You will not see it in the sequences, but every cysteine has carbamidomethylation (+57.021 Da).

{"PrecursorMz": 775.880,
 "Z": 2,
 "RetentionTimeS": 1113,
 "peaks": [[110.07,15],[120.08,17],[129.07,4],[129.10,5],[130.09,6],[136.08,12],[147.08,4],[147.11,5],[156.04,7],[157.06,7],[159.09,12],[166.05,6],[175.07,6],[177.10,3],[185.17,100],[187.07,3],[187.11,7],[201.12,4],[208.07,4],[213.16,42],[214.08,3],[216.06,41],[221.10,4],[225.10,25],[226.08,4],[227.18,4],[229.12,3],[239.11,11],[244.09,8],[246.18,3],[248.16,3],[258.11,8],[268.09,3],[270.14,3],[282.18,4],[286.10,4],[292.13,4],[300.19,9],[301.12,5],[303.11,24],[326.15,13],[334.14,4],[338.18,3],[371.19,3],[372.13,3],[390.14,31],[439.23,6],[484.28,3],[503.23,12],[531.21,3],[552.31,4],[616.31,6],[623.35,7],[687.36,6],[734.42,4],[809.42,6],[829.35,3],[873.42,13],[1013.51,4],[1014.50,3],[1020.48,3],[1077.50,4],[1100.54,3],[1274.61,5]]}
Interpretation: no peptide assigned
Neutral mass: 1549.745 Da

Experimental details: Proteolysis was carried out with trypsin. Instrument and fragmentation method: Q Exactive, HCD.